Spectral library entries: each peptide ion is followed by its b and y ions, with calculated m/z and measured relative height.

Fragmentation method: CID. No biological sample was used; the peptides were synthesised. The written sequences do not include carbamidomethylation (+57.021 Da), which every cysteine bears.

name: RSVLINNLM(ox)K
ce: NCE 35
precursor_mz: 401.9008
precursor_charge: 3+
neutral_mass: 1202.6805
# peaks
456.29: 999 "b4" / 635.32: 539 "y5" / 285.19: 287 "b5^2" / 318.16: 279 "y5^2"
374.70: 279 "y6^2" / 569.38: 239 "b5" / 521.28: 223 "y4" / 343.21: 188 "b3"
529.29: 179 "b9^2" / 342.21: 129 "b6^2" / 294.15: 81 "y2" / 228.65: 81 "b4^2"
147.11: 72 "y1" / 407.23: 59 "y3" / 748.40: 53 "y6" / 261.14: 30 "y4^2"
683.42: 22 "b6" / 431.25: 18 "y7^2" / 244.14: 18 "b2" / 524.30: 11 "y9^2"
797.46: 8 "b7" / 480.78: 7 "y8^2" / 399.24: 2 "b7^2" / 910.55: 2 "b8"
204.12: 1 "y3^2" / 172.11: 1 "b3^2" / 861.49: 1 "y7" / 960.55: 1 "y8"

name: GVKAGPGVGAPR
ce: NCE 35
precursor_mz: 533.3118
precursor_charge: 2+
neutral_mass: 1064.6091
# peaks
455.27: 999 "y10^2" / 710.39: 764 "y8" / 781.43: 737 "y9" / 653.37: 366 "y7"
356.23: 334 "b4" / 413.25: 169 "b5" / 400.23: 146 "y4" / 510.30: 67 "b6"
666.39: 52 "b8" / 272.17: 52 "y2" / 285.19: 47 "b3" / 794.45: 43 "b10"
504.80: 38 "y11^2" / 909.53: 35 "y10" / 327.19: 32 "y7^2" / 499.30: 25 "y5"
343.21: 24 "y3" / 556.32: 20 "y6" / 723.41: 13 "b9" / 567.32: 9 "b7"
175.12: 8 "y1" / 391.22: 5 "y9^2" / 157.10: 5 "b2" / 891.50: 4 "b11"
284.17: 1 "b7^2" / 278.66: 1 "y6^2"

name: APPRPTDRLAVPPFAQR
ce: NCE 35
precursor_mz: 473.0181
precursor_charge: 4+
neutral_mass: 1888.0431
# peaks
424.58: 999 "b12^3" / 574.33: 772 "y15^3" / 358.20: 707 "y6^2" / 374.21: 420 "y3"
618.34: 366 "y5" / 521.28: 313 "y4" / 359.21: 265 "b10^3" / 392.23: 158 "b11^3"
758.43: 141 "b14^2" / 606.68: 136 "y16^3" / 636.36: 117 "b12^2" / 456.93: 112 "b13^3"
457.59: 88 "y12^3" / 505.95: 85 "b14^3" / 303.18: 66 "y2" / 309.67: 62 "y5^2"
529.63: 38 "b15^3" / 620.35: 34 "b6" / 169.10: 33 "b2" / 538.30: 33 "b10^2"
499.79: 25 "y9^2" / 187.61: 22 "y3^2" / 446.24: 18 "b8^2" / 715.39: 16 "y6"
423.91: 10 "y11^3" / 572.32: 10 "b16^3" / 175.12: 9 "y1" / 502.79: 8 "b9^2"
635.36: 8 "y11^2" / 577.84: 7 "y10^2" / 443.25: 6 "y8^2" / 368.19: 6 "b7^2"
422.25: 5 "b4" / 734.41: 4 "y13^2" / 793.94: 4 "b15^2" / 735.38: 4 "b7"
407.73: 4 "y7^2" / 385.56: 3 "y10^3" / 519.30: 2 "b5" / 261.15: 2 "y4^2"
310.68: 2 "b6^2" / 152.09: 1 "y2^2" / 260.16: 1 "b5^2" / 684.89: 1 "b13^2"
335.53: 1 "b9^3" / 812.46: 1 "y14^2" / 814.46: 1 "y7" / 857.97: 1 "b16^2"

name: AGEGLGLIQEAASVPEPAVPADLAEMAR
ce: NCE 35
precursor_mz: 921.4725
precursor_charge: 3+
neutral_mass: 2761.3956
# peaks
733.87: 999 "y14^2" / 973.48: 324 "y9" / 1296.68: 319 "b14" / 620.82: 177 "y12^2"
1466.73: 168 "y14" / 1240.64: 78 "y12" / 1110.58: 42 "b12" / 1522.77: 40 "b16"
1197.61: 35 "b13" / 826.92: 33 "y16^2" / 487.24: 24 "y9^2" / 1072.55: 23 "y10"
783.40: 23 "y15^2" / 1039.54: 22 "b11" / 711.40: 20 "b8" / 968.50: 17 "b10"
598.32: 13 "b7" / 1789.93: 13 "b19" / 839.46: 13 "b9" / 962.48: 13 "y19^2"
876.42: 13 "y8" / 577.28: 11 "y5" / 805.39: 10 "y7" / 428.21: 9 "b5"
690.36: 8 "y6" / 506.24: 8 "y4" / 536.78: 6 "y10^2" / 1143.58: 5 "y11"
377.20: 4 "y3" / 1369.68: 4 "y13" / 1224.64: 3 "y24^2" / 685.34: 3 "y13^2"
1168.10: 2 "y23^2" / 1253.15: 1 "y25^2" / 258.11: 1 "b3" / 1139.59: 1 "y22^2"
1652.83: 1 "y16" / 1690.86: 1 "b18"

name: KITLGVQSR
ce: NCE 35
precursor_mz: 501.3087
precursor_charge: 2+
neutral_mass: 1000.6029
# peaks
760.43: 999 "y7" / 873.52: 483 "y8" / 546.30: 424 "y5" / 659.38: 185 "y6"
456.32: 107 "b4" / 242.19: 93 "b2" / 489.28: 86 "y4" / 390.21: 78 "y3"
175.12: 44 "y1" / 262.15: 34 "y2" / 612.41: 32 "b6" / 343.23: 29 "b3"
437.26: 29 "y8^2" / 740.47: 26 "b7" / 380.72: 22 "y7^2" / 827.50: 19 "b8"
513.34: 10 "b5" / 414.25: 10 "b8^2" / 245.14: 7 "y4^2" / 330.20: 5 "y6^2"